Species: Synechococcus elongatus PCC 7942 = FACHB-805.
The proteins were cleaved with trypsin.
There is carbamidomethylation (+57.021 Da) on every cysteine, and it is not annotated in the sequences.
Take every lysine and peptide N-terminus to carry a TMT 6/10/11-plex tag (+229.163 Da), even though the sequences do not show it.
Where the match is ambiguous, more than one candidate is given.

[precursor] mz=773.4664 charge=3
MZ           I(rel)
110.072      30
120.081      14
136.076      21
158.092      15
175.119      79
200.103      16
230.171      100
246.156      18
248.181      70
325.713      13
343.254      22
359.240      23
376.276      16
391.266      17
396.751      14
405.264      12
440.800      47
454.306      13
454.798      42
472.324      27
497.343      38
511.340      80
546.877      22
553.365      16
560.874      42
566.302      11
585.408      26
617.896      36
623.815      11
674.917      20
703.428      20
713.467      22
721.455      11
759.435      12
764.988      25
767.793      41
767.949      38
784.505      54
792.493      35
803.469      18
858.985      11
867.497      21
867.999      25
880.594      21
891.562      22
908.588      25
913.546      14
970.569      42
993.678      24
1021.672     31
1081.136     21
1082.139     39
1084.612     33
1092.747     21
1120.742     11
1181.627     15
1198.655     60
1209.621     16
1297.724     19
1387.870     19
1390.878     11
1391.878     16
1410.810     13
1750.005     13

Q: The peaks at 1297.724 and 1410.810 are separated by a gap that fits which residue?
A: The gap comes to 113.086. The residue that fits is leucine or isoleucine (L/I), residue mass 113.084.

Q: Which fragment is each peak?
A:
y1: 175.12
y2: 246.16
y3: 359.24
y4: 472.32
y5: 585.41
y6: 713.47
y7: 784.51
y8: 913.55
y9: 970.57
y10: 1084.61
y11: 1198.66
y12: 1297.72
y13: 1410.81
b1: 343.25
b6++: 405.26
b7: 908.59
b7++: 454.80
b8: 1021.67
b8++: 511.34
b9: 1120.74
b9++: 560.87
b10++: 617.90
b11++: 674.92
b12++: 703.43
b13++: 767.95
b14++: 803.47
b15++: 867.50
y1-NH3: 158.09
y11-NH3: 1181.63
b3-NH3: 553.37
b4-NH3++: 325.71
b5-NH3: 721.46
b6-NH3: 792.49
b6-NH3++: 396.75
b7-NH3: 891.56
b13-NH3++: 759.44
b15-NH3++: 858.99
a7: 880.59
a8: 993.68
a9: 1092.75
precursor-NH3+++: 767.79
AQ internal: 200.10
intact tag: 230.17
b15++ M+1: 868.00

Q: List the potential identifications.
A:
  IARPAAVLVNNGEAQIILAR [99%]